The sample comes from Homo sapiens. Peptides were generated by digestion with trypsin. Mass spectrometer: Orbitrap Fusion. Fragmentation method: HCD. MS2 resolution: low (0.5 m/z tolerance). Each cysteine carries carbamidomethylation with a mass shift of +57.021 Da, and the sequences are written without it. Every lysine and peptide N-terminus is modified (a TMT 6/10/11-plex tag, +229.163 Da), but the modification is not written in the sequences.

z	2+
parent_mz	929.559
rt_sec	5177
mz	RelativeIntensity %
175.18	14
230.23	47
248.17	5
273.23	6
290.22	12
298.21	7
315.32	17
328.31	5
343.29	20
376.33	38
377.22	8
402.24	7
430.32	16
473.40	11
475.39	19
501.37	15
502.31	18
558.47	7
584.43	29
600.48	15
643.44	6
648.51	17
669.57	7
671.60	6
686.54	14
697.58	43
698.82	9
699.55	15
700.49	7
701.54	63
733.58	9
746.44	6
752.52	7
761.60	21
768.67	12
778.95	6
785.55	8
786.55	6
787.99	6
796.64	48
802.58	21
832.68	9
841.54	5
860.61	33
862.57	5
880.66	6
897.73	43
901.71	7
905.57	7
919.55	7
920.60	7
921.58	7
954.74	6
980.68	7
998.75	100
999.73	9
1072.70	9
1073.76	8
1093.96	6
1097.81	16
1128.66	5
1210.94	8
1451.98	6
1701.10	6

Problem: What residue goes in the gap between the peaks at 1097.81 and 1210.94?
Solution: With a residue mass of 113.08, leucine or isoleucine (L/I) matches the gap of 113.13.

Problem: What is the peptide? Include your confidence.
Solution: LSAM[Oxidation]LVPVTPEVK (secure, 99%)

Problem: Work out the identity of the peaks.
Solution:
315.32 → a1+
343.29 → b1+
376.33 → y1+
377.22 → y1+ 13C
402.24 → a2+
430.32 → b2+
473.40 → a3+
475.39 → y2+
501.37 → b3+
648.51 → b4+
701.54 → y4+
733.58 → a5+
761.60 → b5+
785.55 → y5-NH3+
802.58 → y5+
832.68 → a6+
860.61 → b6+
901.71 → y6+
920.60 → p-H2O++
980.68 → y7-H2O+
998.75 → y7+
999.73 → y7+ 13C
1097.81 → y8+
1210.94 → y9+

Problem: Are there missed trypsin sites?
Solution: No missed sites.